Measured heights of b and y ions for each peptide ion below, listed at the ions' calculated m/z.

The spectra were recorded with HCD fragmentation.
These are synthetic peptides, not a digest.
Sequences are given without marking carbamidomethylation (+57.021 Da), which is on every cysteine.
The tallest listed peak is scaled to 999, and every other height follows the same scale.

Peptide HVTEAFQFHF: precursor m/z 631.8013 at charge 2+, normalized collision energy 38
166.086=10 [y1]  237.135=919 [b2]  303.145=999 [y2]
338.182=70 [b3]  450.214=220 [y3]  467.225=110 [b4]
538.262=290 [b5]  549.262=30 [b9(2+)]  578.272=90 [y4]
685.330=160 [b6]  725.341=60 [y5]  796.378=60 [y6]
813.389=140 [b7]  925.420=20 [y7]  960.457=50 [b8]
1026.468=90 [y8]  1125.536=20 [y9]

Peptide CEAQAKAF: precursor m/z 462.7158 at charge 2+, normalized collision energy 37
166.086=999 [y1]  237.123=300 [y2]  290.081=959 [b2]
361.118=639 [b3]  365.218=519 [y3]  436.255=420 [y4]
489.176=200 [b4]  560.213=130 [b5]  564.314=90 [y5]
635.351=250 [y6]  759.345=50 [b7]

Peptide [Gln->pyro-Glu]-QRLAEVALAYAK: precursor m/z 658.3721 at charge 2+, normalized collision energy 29
147.113=380 [y1]  218.150=519 [y2]  268.140=160 [b2]
376.208=150 [b7(2+)]  381.213=370 [y3]  432.745=290 [y8(2+)]
452.250=220 [y4]  468.269=320 [b9(2+)]  549.801=30 [b10(2+)]
565.334=90 [y5]  581.304=110 [b5]  585.319=20 [b11(2+)]
636.372=90 [y6]  680.373=90 [b6]  735.440=90 [y7]
751.410=370 [b7]  864.494=440 [b8]  935.531=999 [b9]
1048.604=100 [y10]  1098.594=529 [b10]  1169.631=430 [b11]

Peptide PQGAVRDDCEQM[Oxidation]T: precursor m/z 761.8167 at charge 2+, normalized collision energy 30
120.066=20 [y1]  226.119=779 [b2]  267.101=589 [y2]
283.140=180 [b3]  354.177=160 [b4]  395.159=110 [y3]
453.246=50 [b5]  500.219=20 [b9(2+)]  564.741=220 [b10(2+)]
609.347=90 [b6]  620.750=70 [y10(2+)]  628.770=999 [b11(2+)]
684.233=50 [y5]  702.288=450 [b12(2+)]  713.290=60 [y12(2+)]
724.374=120 [b7]  839.401=320 [b8]  999.431=100 [b9]
1070.388=100 [y8]  1128.474=509 [b10]  1169.456=80 [y9]
1240.493=50 [y10]  1256.532=509 [b11]  1297.515=480 [y11]
1425.573=60 [y12]

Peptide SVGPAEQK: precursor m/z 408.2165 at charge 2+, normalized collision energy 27
147.113=20 [y1]  187.108=200 [b2]  244.129=40 [b3]
275.171=60 [y2]  286.656=70 [y5(2+)]  315.166=110 [y6(2+)]
364.701=20 [y7(2+)]  404.214=30 [y3]  475.251=70 [y4]
572.304=110 [y5]  629.325=999 [y6]

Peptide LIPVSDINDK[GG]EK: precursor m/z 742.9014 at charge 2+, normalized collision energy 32
147.113=30 [y1]  227.175=80 [b2]  276.155=10 [y2]
518.293=100 [y3]  531.757=20 [y8(2+)]  581.291=30 [y9(2+)]
629.817=659 [y10(2+)]  633.320=70 [y4]  686.359=20 [y11(2+)]
747.363=180 [y5]  860.447=150 [y6]  975.474=130 [y7]
1062.506=999 [y8]  1161.575=190 [y9]  1258.627=360 [y10]

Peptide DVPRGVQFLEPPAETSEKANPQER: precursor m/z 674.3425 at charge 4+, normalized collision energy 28
175.119=30 [y1]  215.103=60 [b2]  376.706=40 [b7(2+)]
450.240=100 [b8(2+)]  486.249=40 [y8(2+)]  506.782=60 [b9(2+)]
518.590=629 [y14(3+)]  529.273=50 [y4]  571.304=40 [b10(2+)]
580.289=30 [y10(2+)]  624.346=20 [b6]  643.316=30 [y5]
644.810=20 [y11(2+)]  668.356=30 [b12(2+)]  680.329=30 [y12(2+)]
714.353=30 [y6]  728.855=220 [y13(2+)]  752.405=110 [b7]
768.396=20 [b14(2+)]  777.381=999 [y14(2+)]  827.422=200 [y22(3+)]
841.903=140 [y15(2+)]  898.445=30 [y16(2+)]  899.473=170 [b8]
971.979=20 [y17(2+)]  1012.557=40 [b9]  1141.600=110 [b10]

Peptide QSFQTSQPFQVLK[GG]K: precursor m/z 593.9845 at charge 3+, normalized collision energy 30
147.113=190 [y1]  216.098=190 [b2]  363.166=150 [b3]
389.251=440 [y2]  487.295=999 [y7(2+)]  491.225=180 [b4]
502.335=589 [y3]  594.840=330 [y9(2+)]  601.403=629 [y4]
679.305=100 [b6]  729.462=719 [y5]  807.363=310 [b7]
876.530=300 [y6]  973.583=929 [y7]

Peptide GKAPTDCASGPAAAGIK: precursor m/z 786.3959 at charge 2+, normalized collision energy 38
147.113=729 [y1]  186.124=979 [b2]  257.161=759 [b3]
260.197=230 [y2]  317.218=649 [y3]  388.255=749 [y4]
459.293=490 [y5]  530.330=80 [y6]  557.253=50 [b12(2+)]
627.382=649 [y7]  658.319=270 [y14(2+)]  684.404=809 [y8]
693.838=60 [y15(2+)]  771.436=999 [y9]  842.473=649 [y10]
888.388=60 [b9]  945.409=110 [b10]  1002.504=539 [y11]
1113.499=40 [b12]  1117.531=609 [y12]  1218.578=559 [y13]
1312.595=50 [b15]  1315.631=480 [y14]  1386.668=50 [y15]